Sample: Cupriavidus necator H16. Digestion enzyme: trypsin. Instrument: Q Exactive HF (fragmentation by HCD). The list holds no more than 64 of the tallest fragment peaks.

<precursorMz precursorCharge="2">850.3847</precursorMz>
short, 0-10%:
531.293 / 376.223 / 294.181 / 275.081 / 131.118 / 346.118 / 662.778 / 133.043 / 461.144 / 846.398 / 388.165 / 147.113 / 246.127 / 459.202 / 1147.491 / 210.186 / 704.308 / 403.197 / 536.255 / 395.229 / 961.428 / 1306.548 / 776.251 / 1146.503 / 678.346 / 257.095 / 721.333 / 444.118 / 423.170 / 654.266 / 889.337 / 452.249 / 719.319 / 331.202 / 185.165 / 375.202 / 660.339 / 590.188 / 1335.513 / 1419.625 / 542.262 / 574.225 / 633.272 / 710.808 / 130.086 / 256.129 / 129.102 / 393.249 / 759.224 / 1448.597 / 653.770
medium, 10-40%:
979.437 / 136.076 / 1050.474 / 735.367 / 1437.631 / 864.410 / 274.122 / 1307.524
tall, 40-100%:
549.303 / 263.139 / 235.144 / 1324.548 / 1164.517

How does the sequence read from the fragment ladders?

Converting the precursor at m/z 850.3847 (2+) to neutral mass gives 1698.755 Da.

y ladder (C-terminus first), start = water + proton (19.018):
y1 147.113: +128.095 = K
y2 294.181: +147.068 = F
y3 395.229: +101.048 = T
y4 452.249: +57.020 = G
y5 549.303: +97.054 = P
y6 678.346: +129.043 = E
y7 735.367: +57.021 = G
y8 864.410: +129.043 = E
y9 979.437: +115.027 = D
y10 1050.474: +71.037 = A
y11 1164.517: +114.043 = N
y12 1324.548: +160.031 = C(+57.02)
y13 1437.631: +113.083 = L/I
Interval from the last y ion to the full peptide (MH+): 262.13 = a gap, perhaps V + Y

b ladder as read from the N-terminus, with a proton (1.007) as the base:
b2 263.139: +262.132 = a gap, perhaps V + Y
b3 376.223: +113.084 = L/I
b4 536.255: +160.032 = C(+57.02)
b6 721.333: +185.078 = a gap, perhaps A + N, or G + Q

So far the sequence reads (262.132 Da)LC(cam)NADEGEPGTFK, with masses in place of the unread parts. L is written for L/I.

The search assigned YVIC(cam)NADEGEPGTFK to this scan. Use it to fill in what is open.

The gap of 262.132 is YV, calculated 262.132.
The whole peptide comes to 1698.756 Da, against 1698.755 measured.

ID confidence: 99%
Peaks accounted for: 549.303 [y(5)], 263.139 [b(2)], 235.144 [a(2)], 1324.548 [y(12)], 1164.517 [y(11)], 979.437 [y(9)], 136.076 [imm. Y], 1050.474 [y(10)], 735.367 [y(7)], 1437.631 [y(13)], 864.410 [y(8)], 274.122 [internal-IC(cam)], 1307.524 [y(12)-NH3], 531.293 [y(5)-H2O], 376.223 [b(3)], 294.181 [y(2)], 275.081 [internal-C(cam)N], 346.118 [internal-C(cam)NA], 662.778 [y(12)²⁺], 133.043 [imm. C(cam)], 461.144 [internal-C(cam)NAD], 846.398 [y(8)-H2O], 388.165 [internal-IC(cam)N], 147.113 [y(1)], 246.127 [internal-IC(cam)-CO], 459.202 [internal-IC(cam)NA], 1147.491 [y(11)-NH3], 704.308 [b(6)-NH3], 403.197 [internal-PGTF], 536.255 [b(4)], 395.229 [y(3)], 961.428 [y(9)-H2O], 1306.548 [y(12)-H2O], 1146.503 [y(11)-H2O], 678.346 [y(6)], 721.333 [b(6)], 654.266 [y(12)-NH3²⁺], 452.249 [y(4)], 719.319 [y(13)²⁺], 660.339 [y(6)-H2O], 1419.625 [y(13)-H2O], 633.272 [b(5)-NH3], 710.808 [y(13)-NH3²⁺], 130.086 [y(1)-NH3], 256.129 [internal-PGT], 129.102 [y(1)-H2O], 653.770 [y(12)-H2O²⁺]